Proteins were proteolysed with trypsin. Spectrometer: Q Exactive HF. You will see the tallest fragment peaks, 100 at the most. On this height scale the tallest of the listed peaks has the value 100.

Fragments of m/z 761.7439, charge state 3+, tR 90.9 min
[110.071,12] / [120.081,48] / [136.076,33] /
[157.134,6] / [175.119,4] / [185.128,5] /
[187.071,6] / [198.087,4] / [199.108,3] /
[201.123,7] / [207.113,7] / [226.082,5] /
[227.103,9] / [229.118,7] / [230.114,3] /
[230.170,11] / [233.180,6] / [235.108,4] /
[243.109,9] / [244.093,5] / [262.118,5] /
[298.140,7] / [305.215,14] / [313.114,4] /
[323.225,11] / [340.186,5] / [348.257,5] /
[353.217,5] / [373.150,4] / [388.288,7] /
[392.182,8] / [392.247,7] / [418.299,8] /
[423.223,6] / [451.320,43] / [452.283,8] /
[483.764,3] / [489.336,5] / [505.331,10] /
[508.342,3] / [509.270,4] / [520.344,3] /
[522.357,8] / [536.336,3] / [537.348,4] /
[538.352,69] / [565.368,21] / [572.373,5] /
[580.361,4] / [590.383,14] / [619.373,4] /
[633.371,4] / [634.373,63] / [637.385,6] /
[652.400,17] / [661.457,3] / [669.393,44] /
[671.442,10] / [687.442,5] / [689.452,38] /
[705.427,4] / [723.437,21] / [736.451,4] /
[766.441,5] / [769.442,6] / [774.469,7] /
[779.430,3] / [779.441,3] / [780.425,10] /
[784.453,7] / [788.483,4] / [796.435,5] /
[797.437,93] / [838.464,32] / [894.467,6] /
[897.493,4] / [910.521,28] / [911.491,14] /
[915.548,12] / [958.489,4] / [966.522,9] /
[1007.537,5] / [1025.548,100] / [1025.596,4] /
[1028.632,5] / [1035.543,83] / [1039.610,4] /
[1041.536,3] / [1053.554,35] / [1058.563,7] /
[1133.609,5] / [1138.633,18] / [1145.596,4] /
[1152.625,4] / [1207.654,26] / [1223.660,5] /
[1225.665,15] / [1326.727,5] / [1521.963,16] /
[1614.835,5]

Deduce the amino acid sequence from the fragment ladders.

The neutral mass of the precursor (m/z 761.7439, 3+) is 2282.210 Da.

y ladder from the C-terminus, baseline water + proton = 19.018:
y1 451.320: +432.302 = K(+304.21)
y2 538.352: +87.032 = S
y3 669.393: +131.041 = M
y5 911.491: +242.098 = a gap consistent with N + Q
y6 1058.563: +147.072 = F
y7 1145.596: +87.033 = S
Between the last y ion and the whole peptide (MH+): 1137.62 = a gap of unknown composition

b series from the N-terminal end, starting value H+ (1.007):
b1 392.247: +391.240 = S with the terminal +304.21
b2 505.331: +113.084 = L/I
b3 634.373: +129.042 = E
b4 797.437: +163.064 = Y
b5 910.521: +113.084 = L/I
b6 1025.548: +115.027 = D
b7 1138.633: +113.085 = L/I
b8 1225.665: +87.032 = S
b? 1614.835: +389.170 = a gap of unknown composition
Taking water and the last b ion from MH+ leaves 650.37 = a gap of unknown composition

Partial sequence: [+304.2071]-SLEYLDLSF<242.098>MSK[+304.2071]. Leu and Ile weigh the same, so both are written L.

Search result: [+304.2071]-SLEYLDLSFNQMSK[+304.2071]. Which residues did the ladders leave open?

242.098 = NQ (calculated 242.102)
The whole peptide comes to 2282.211 Da, against 2282.210 measured.

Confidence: 99%
Identified fragments:
mz,ion
120.08,Imm-F
136.08,Imm-Y
201.12,int. LS
207.11,int. SF-CO
229.12,int. LD
235.11,int. SF
243.11,int. NQ
262.12,int. FN
305.22,intact tag
392.18,int. YLD
392.25,b1
451.32,y1
505.33,b2
520.34,y2-H2O
538.35,y2
634.37,b3
669.39,y3
769.44,a4
779.43,b4-H2O
779.44,y4-H2O
780.43,y4-NH3
797.44,b4
894.47,y5-NH3
910.52,b5
911.49,y5
1007.54,b6-H2O
1025.55,b6
1041.54,y6-NH3
1058.56,y6
1138.63,b7
1145.60,y7
1207.65,b8-H2O
1225.67,b8
1614.84,b11